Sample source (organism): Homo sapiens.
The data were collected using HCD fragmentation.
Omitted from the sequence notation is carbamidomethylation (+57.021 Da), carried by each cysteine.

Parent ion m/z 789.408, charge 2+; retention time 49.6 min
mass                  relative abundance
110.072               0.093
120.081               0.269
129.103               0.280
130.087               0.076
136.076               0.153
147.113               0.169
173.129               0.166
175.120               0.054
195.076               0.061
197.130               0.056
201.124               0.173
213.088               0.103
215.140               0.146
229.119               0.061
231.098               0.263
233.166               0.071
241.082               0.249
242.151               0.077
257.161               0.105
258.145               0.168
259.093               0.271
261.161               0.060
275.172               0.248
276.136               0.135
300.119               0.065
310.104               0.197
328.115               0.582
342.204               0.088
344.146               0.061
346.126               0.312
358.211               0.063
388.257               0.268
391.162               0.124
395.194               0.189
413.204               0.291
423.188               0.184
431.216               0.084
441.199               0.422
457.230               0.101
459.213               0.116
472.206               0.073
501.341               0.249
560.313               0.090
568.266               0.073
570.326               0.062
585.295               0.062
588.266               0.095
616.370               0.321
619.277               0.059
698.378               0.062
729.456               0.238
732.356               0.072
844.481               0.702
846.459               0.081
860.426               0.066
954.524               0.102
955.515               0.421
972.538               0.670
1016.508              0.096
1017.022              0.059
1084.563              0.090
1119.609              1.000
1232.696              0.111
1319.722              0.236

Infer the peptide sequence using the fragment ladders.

The precursor at m/z 789.408 with charge 2+ has a neutral mass of 1576.801 Da.

The y ions, taken from the C-terminus, build up from water plus a proton (19.018):
y1 147.113: +128.095 = K
y2 275.172: +128.059 = Q
y3 388.257: +113.085 = L/I
y4 501.341: +113.084 = L/I
y5 616.370: +115.029 = D
y6 729.456: +113.086 = L/I
y7 844.481: +115.025 = D
y8 972.538: +128.057 = Q
y9 1119.609: +147.071 = F
y10 1232.696: +113.087 = L/I
y11 1319.722: +87.026 = S
Between the last y ion and the whole peptide (MH+): 258.09 = maybe E + E

b ions read from the N-terminal end; the starting point is a proton (1.007):
b2 259.093: +258.086 = maybe E + E
b3 346.126: +87.033 = S
b4 459.213: +113.087 = L/I

That gives [gap 258.086]SLFQDLDLLQK; these steps do not settle the rest. Leu and Ile weigh the same, so both are written L.

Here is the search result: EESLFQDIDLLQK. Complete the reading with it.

258.086 = EE (calculated 258.085)
Whole peptide: calculated 1576.798 Da, measured 1576.801.

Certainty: near certain
Annotated peaks: y9 1119.609, y7 844.481, y8 972.538, b3-H2O 328.115, b4-H2O 441.199, y8-NH3 955.515, y5 616.370, b3 346.126, y1-H2O 129.103, b2 259.093, F immonium 120.081, y3 388.257, a2 231.098, b2-H2O 241.082, y4 501.341, y2 275.172, y6 729.456, y11 1319.722, internal-SL 201.124, y1 147.113, y2-NH3 258.145, internal-SL-CO 173.129, internal-FQ 276.136, internal-FQD 391.162, b4 459.213, y10 1232.696, y2-H2O 257.161, y8-H2O 954.524, internal-DIDL 457.230, b5-H2O 588.266, y9++ 560.313, internal-IDL 342.204, a4 431.216, internal-LQ 242.151, y1-NH3 130.087, internal-QDID 472.206, internal-LF-CO 233.166, internal-DI 229.119, internal-DID 344.146, internal-LF 261.161